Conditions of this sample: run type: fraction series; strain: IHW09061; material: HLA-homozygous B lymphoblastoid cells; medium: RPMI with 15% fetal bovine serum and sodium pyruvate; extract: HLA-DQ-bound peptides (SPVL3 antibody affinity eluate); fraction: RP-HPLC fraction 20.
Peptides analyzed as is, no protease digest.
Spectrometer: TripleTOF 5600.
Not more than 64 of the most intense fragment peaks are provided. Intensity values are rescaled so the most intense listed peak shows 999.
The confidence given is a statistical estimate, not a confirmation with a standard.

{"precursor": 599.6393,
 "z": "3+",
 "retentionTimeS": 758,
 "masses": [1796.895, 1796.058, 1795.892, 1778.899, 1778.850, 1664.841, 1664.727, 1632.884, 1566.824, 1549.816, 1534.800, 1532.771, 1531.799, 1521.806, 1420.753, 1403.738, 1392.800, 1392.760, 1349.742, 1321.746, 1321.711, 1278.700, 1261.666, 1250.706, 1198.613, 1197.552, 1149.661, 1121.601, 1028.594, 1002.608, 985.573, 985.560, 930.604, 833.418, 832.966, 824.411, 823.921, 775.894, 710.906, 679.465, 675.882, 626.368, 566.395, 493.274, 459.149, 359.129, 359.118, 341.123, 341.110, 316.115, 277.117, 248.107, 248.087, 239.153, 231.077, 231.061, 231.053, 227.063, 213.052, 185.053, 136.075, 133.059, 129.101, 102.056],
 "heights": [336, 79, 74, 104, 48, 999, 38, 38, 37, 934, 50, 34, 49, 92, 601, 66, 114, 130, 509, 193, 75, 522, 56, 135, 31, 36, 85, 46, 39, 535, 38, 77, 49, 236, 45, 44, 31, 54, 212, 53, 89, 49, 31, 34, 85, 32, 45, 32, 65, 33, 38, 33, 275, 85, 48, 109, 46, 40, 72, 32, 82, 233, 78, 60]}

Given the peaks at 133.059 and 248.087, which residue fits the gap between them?
The step is 115.028; aspartate (D) has residue mass 115.027 and matches it.

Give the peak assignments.
102.056: imm(E)
133.059: y1
136.075: imm(Y)
231.061: y2-17
248.087: y2
277.117: internal FE
316.115: internal AED
359.118: y3-18
493.274: b8-17^2
710.906: b12^2
823.921: b14-18^2
824.411: b14-17^2
985.560: b8-17
1002.608: b8
1149.661: b9
1250.706: a10
1261.666: b10-17
1278.700: b10
1321.746: a11
1349.742: b11
1403.738: b12-17
1420.753: b12
1521.806: a13
1531.799: b13-18
1532.771: b13-17
1549.816: b13
1664.841: b14
1796.895: prec

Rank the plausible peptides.
RKVRAIYDFEAAEDN (confidence 0.99)

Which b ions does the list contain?
b8, b9, b10, b11, b12, b13 and b14.

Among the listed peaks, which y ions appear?
y1 and y2.